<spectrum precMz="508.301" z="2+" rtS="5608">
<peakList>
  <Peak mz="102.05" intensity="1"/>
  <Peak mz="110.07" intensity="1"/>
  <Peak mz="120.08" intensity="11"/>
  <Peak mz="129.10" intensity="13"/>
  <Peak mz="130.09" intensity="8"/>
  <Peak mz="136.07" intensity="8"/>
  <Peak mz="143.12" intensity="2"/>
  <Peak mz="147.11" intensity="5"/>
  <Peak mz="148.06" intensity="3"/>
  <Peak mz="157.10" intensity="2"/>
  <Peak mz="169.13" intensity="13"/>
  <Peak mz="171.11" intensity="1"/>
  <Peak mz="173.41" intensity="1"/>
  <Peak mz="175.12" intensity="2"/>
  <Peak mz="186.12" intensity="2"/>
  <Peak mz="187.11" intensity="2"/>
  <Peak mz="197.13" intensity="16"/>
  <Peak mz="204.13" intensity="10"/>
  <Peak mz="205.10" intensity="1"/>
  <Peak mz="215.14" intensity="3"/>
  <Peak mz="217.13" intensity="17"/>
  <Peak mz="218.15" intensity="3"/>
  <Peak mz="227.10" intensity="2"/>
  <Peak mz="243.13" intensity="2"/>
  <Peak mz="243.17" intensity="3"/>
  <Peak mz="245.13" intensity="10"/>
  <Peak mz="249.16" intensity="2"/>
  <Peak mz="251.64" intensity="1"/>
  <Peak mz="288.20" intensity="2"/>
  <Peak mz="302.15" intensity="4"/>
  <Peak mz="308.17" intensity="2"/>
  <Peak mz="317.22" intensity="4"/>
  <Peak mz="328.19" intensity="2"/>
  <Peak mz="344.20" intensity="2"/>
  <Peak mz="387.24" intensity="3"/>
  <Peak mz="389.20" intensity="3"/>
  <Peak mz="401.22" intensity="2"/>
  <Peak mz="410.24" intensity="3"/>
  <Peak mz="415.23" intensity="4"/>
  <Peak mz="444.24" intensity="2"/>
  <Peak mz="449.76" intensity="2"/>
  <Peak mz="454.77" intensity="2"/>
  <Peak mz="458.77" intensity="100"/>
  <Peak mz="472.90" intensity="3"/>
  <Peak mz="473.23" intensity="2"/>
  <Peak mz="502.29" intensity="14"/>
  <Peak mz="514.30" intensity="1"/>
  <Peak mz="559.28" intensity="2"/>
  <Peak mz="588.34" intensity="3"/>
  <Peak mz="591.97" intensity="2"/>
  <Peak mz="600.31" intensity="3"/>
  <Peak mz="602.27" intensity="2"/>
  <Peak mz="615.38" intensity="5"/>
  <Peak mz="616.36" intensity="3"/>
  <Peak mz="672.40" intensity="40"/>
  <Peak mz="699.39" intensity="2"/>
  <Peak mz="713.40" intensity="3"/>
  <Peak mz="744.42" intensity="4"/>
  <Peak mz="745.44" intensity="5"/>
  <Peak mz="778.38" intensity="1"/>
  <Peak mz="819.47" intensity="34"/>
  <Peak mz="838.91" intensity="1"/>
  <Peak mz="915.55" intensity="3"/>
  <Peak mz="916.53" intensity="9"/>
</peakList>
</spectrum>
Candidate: VPFGIGQIGK (0.99)
Protein: Glycine--tRNA ligase (glyQS, C0CX31); Protein positions: 194-203; Taxon: [Clostridium] asparagiforme; Precursor neutral mass: 1014.587 Da; Residues whose order the peaks leave open: G6-Q7
Explained peaks:
458.77  y9^2
672.40  y7
819.47  y8
217.13  PF-CO internal
197.13  b2
502.29  y5
129.10  y1-H2O
169.13  a2
120.08  F immonium
245.13  PF internal
204.13  y2
916.53  y9
130.09  y1-NH3
615.38  y6
147.11  y1
302.15  PFG internal
415.23  PFGI internal
317.22  y3
600.31  PFGIGQ internal
410.24  y8^2
143.12  GI-CO internal
186.12  y2-H2O
401.22  b4
344.20  b3
187.11  y2-NH3
699.39  b7
328.19  y7-NH3^2
205.10  FG internal
171.11  GI internal
514.30  b5

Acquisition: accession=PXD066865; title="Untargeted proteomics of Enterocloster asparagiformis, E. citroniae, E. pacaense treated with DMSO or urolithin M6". Peptides were produced with trypsin as the protease. The mass spectrometer was Orbitrap Fusion.